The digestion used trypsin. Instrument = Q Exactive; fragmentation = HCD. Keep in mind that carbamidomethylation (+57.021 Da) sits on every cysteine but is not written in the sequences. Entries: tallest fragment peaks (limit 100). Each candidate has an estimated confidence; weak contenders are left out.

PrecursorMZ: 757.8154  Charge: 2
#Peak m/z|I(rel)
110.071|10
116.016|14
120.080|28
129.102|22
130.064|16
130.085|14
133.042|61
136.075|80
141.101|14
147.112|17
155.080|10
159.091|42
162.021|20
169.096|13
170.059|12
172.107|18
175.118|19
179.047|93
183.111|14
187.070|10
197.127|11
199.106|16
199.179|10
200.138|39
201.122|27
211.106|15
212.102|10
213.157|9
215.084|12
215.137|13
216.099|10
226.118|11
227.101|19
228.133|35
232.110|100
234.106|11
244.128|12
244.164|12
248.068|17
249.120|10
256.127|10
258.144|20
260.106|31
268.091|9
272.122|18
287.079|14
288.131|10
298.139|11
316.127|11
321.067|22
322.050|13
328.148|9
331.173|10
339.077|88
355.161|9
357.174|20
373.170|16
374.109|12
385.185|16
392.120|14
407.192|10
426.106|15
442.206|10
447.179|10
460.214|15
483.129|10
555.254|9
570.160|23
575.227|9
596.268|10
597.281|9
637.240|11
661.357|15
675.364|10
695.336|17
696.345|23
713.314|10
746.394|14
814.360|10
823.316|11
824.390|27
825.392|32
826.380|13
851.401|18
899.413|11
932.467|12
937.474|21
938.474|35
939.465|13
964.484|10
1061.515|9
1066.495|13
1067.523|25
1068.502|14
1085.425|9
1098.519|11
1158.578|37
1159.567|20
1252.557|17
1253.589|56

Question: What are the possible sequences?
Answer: DGVTGPGFTLSGSCC
Match confidence: 99%
Alternative assignments: none found

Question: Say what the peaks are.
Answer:
179.047 y(1)
339.077 y(2)
133.042 C(cam) immonium
120.080 F immonium
570.160 y(5)
321.067 y(2)-H2O
272.122 b(3)
373.170 b(4)
426.106 y(3)
244.128 a(3)
713.314 b(8)-H2O
814.360 b(9)-H2O
483.129 y(4)
355.161 b(4)-H2O
1085.425 y(10)

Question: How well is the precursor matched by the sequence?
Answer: Calc. m/z 757.8161, error -1.0 ppm.